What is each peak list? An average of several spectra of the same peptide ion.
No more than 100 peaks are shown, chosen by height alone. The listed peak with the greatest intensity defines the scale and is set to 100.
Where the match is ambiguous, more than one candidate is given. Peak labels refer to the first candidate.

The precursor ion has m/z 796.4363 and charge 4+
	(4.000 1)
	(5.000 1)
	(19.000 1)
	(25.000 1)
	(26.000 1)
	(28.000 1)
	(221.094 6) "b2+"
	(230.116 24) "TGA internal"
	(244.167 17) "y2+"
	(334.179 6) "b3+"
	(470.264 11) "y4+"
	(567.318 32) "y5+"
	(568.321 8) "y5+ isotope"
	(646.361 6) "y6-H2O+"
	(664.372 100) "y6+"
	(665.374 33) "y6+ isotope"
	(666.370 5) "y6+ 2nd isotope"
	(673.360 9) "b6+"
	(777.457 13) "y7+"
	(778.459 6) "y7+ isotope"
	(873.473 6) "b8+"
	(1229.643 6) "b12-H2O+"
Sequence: YGLPEITVSSLSLYTGAILEANLLPPPEPK - 0.90
Modifications: none; Calculated monoisotopic mass: 3181.7162 Da; Matched intensity: 100%; Bonds covered: 9 of 29; Protein match: Phosphoenolpyruvate carboxylase (ppc, P00864); Position in protein: 621-650; Protein's organism: Escherichia coli

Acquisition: Sample from Escherichia coli. Fragmented by HCD.